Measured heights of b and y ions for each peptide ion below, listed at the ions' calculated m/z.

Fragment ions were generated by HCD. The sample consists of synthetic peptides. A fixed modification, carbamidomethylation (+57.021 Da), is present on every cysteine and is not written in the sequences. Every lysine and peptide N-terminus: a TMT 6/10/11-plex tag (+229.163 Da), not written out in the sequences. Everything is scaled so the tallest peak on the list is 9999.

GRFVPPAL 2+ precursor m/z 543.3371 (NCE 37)
132.1019 [600] [y1]
203.1390 [200] [y2]
300.1918 [3100] [y3]
345.2184 [2199] [b4^2+]
393.7448 [7299] [b5^2+]
397.2445 [9999] [y4]
442.2712 [6098] [b6^2+]
443.2928 [900] [b2]
477.7898 [3501] [b7^2+]
590.3612 [1400] [b3]
689.4296 [2700] [b4]
954.5723 [300] [b7]

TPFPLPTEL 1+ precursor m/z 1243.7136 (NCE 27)
331.2179 [2600] [b1]
459.2449 [3100] [y4]
572.3290 [100] [y5]
575.3391 [6401] [b3]
669.3818 [3401] [y6]
672.3918 [500] [b4]
785.4759 [9999] [b5]
816.4502 [500] [y7]
882.5287 [100] [b6]
913.5029 [7299] [y8]
983.5764 [700] [b7]
1112.6189 [1800] [b8]

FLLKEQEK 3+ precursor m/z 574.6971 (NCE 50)
376.2757 [3200] [y1]
377.2386 [9999] [b1]
480.8360 [200] [b4^2+]
490.3227 [7597] [b2]
505.3183 [1500] [y2]
545.3572 [200] [b5^2+]
603.4067 [3100] [b3]
633.3769 [1500] [y3]
762.4195 [1400] [y4]

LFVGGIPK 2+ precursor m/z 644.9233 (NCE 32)
343.2543 [4499] [b1]
376.2757 [300] [y1]
473.3285 [9999] [y2]
490.3227 [3798] [b2]
586.4125 [400] [y3]
589.3911 [3000] [b3]
643.4340 [900] [y4]
646.4125 [900] [b4]
700.4555 [4399] [y5]
703.4340 [2199] [b5]
799.5239 [2400] [y6]
816.5181 [5000] [b6]
946.5923 [3501] [y7]

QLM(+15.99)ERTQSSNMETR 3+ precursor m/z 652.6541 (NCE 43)
175.1190 [5600] [y1]
276.1666 [9999] [y2]
358.2288 [3501] [b1]
405.2092 [600] [y3]
471.3128 [2500] [b2]
536.2497 [600] [y4]
605.2856 [1100] [y10^2+]
618.3483 [400] [b3]
650.2927 [800] [y5]
669.8069 [900] [y11^2+]
710.8563 [900] [b10^2+]
737.3246 [1700] [y6]
776.3765 [400] [b11^2+]
824.3567 [2400] [y7]
952.4153 [1200] [y8]
1053.4629 [1200] [y9]

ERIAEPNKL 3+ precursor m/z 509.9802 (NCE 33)
132.1019 [200] [y1]
258.1606 [1300] [b2^2+]
314.7026 [300] [b3^2+]
350.2212 [1000] [b4^2+]
350.7314 [3100] [y4^2+]
359.2128 [400] [b1]
414.7425 [9999] [b5^2+]
415.2527 [3999] [y5^2+]
463.2689 [400] [b6^2+]
489.3598 [1400] [y2]
520.2903 [800] [b7^2+]
585.3638 [500] [y8^2+]
603.4027 [1100] [y3]
699.4351 [400] [b4]
700.4555 [6601] [y4]
828.4777 [700] [b5]
829.4981 [400] [y5]
900.5352 [200] [y6]
1013.6193 [200] [y7]

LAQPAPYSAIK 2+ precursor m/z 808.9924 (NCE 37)
343.2543 [6098] [b1]
376.2757 [5400] [y1]
414.2914 [7900] [b2]
454.2762 [400] [y6^2+]
489.3598 [2600] [y2]
542.3500 [9999] [b3]
560.3969 [1899] [y3]
639.4027 [800] [b4]
647.4290 [2500] [y4]
710.4398 [2900] [b5]
810.4922 [600] [y5]
907.5450 [6699] [y6]
970.5559 [400] [b7]
978.5822 [1100] [y7]
1057.5880 [700] [b8]
1075.6349 [5097] [y8]
1128.6251 [600] [b9]
1203.6935 [300] [y9]
1241.7091 [300] [b10]
1274.7306 [700] [y10]